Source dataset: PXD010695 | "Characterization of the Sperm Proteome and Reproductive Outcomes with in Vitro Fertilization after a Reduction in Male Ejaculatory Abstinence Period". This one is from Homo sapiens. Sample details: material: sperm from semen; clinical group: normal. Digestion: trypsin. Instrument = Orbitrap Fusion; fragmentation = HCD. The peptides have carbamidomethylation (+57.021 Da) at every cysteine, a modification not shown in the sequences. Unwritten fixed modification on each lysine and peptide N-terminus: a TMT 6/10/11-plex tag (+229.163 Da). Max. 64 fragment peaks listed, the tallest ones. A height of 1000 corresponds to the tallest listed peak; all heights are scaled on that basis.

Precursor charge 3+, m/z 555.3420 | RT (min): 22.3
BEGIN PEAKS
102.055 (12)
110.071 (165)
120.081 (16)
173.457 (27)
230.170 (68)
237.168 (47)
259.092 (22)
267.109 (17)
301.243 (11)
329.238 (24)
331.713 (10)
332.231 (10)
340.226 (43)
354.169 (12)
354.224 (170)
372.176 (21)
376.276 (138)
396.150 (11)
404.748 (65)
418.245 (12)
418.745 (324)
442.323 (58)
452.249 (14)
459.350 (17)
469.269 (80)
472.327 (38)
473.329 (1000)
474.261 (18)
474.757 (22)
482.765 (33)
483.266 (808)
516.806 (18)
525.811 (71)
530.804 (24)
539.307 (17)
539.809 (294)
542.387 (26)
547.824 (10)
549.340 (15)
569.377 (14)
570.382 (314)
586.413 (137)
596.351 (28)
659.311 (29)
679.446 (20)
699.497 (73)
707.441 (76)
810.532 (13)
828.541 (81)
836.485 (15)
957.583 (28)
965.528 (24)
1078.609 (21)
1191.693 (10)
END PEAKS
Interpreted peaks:
ion	m/z
y1 +K	376.276
y2 +P	473.329
y2++	237.168
y3 +L	586.413
y4 +L	699.497
y5 +E	828.541
y6 +E	957.583
y7++ +H	547.824
b1 +V	329.238
b2 +L	442.323
b3 +Q	570.382
b4 +H	707.441
b4++	354.224
b5 +E	836.485
b5++	418.745
b6 +E	965.528
b6++	483.266
b7 +L	1078.609
b7++	539.809
b8 +L	1191.693
b8++	596.351
y5-H2O	810.532
y7-NH3++	539.307
b6-H2O++	474.261
b6-NH3++	474.757
b7-H2O++	530.804
a1	301.243
a3	542.387
a4	679.446
precursor-H2O+++	549.340
internal-EE	259.092
internal-HE	267.109
internal-EEL-H2O	354.169
internal-EEL	372.176
internal-HEE	396.150
imm(E)	102.055
imm(H)	110.071
intact tag	230.170
Putative IDs:
* VLQHEELLPK	99%
PTMs: only the fixed ones; Formula: C71[13C]8H132N16[15N]2O20; Theoretical neutral mass: 1663.0074 Da; Precursor error: -2.0 ppm; Explained intensity: 89%; Backbone bonds with an ion: 9 of 9; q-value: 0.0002; Protein's organism: Homo sapiens; Observed mass: 1663.004 Da